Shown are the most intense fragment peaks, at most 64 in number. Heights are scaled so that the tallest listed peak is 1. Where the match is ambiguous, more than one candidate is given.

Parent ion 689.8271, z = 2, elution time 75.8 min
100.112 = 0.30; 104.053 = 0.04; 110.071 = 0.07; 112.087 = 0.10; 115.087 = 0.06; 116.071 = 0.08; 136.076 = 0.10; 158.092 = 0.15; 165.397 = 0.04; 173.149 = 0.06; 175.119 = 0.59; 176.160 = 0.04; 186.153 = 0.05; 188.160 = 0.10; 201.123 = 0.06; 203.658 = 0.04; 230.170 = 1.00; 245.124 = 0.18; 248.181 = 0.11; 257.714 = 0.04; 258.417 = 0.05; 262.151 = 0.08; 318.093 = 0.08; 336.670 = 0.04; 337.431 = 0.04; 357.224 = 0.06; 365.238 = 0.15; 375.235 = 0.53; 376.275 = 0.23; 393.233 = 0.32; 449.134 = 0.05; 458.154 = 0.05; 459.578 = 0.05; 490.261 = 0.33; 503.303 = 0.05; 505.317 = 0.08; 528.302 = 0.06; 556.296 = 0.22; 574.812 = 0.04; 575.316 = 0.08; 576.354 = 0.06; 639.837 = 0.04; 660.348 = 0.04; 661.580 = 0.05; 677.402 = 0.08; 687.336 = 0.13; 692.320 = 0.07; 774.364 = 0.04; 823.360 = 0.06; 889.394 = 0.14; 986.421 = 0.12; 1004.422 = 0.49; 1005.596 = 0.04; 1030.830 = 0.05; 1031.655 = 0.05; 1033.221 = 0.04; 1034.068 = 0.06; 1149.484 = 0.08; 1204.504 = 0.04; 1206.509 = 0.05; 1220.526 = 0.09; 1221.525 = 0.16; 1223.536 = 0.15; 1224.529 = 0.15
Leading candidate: (tmt)-YYMSDDISR
Confidence: firm
Monoisotopic mass: 1377.6438 Da
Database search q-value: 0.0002
Protein match: Transcriptional regulator ATRX (Atrx, Q61687)
Measured neutral mass: 1377.640 Da
Residues whose order the peaks leave open: none
Annotation: 104.05: imm M, 112.09: imm R-NH3, 136.08: imm Y, 158.09: y(1)-NH3, 175.12: y(1), 201.12: internal-IS, 230.17: whole tag, 245.12: y(2)-NH3, 262.15: y(2), 318.09: internal-SDD, 357.22: y(3)-H2O, 365.24: a(1), 375.24: y(3), 393.23: b(1), 449.13: internal-MSDD, 490.26: y(4), 528.30: a(2), 556.30: b(2), 687.34: b(3), 692.32: y(6), 774.36: b(4), 823.36: y(7), 889.39: b(5), 986.42: y(8), 1004.42: b(6)

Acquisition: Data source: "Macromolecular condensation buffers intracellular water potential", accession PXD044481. Sample from Mus musculus. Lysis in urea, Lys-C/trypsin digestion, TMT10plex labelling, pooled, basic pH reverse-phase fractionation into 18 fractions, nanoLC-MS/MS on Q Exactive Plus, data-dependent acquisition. Recorded for this sample: material: primary lung fibroblasts; tmt channels: control, hypoosmotic, hyperosmotic, low temperature, high temperature (duplicates) mixed in one run. Cleaved with trypsin. Peptides were fragmented with HCD.